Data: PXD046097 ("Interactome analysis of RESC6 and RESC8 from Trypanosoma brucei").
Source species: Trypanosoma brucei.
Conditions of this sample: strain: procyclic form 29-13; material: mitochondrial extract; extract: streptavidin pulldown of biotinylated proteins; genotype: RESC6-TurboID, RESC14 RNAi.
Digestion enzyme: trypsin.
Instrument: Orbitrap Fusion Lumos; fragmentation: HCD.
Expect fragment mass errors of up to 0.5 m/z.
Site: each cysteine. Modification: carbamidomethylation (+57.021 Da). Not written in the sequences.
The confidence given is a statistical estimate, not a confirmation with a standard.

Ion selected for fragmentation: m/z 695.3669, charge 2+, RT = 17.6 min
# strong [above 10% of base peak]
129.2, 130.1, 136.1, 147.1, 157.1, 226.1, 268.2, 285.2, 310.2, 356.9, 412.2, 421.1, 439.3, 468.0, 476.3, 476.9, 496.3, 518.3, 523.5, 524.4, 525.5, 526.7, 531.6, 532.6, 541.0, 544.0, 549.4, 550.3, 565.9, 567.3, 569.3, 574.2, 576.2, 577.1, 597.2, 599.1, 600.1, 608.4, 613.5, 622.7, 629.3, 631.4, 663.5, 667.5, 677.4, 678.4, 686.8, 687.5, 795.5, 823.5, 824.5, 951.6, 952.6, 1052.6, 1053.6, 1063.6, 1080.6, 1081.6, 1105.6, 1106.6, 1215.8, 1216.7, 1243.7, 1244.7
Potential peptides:
1. RKPGANAQQEYK, 0.99
Mods: none
Share of listed intensity explained: 59%
Bond coverage: 4 of 11
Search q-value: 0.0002
Organism: Trypanosoma brucei
Neutral mass: 1388.719 Da
What each peak is: 147.1 -> y1, 310.2 -> y2, 567.3 -> y4, 1105.6 -> y10, 285.2 -> b2, 823.5 -> b8, 412.2 -> b8^2, 1080.6 -> b10, 541.0 -> b10^2, 1243.7 -> b11, 549.4 -> y4-H2O, 268.2 -> b2-NH3, 677.4 -> b7-H2O, 1063.6 -> b10-NH3, 129.2 -> a1, 667.5 -> a7, 795.5 -> a8, 1052.6 -> a10, 439.3 -> y3 or b4, 476.3 -> y8^2 or b9^2, 951.6 -> y8 or b9, 686.8 -> parent-H2O^2, 136.1 -> imm Y, 824.5 -> b8+i, 1081.6 -> b10+i, 1106.6 -> y10+i, 1244.7 -> b11+i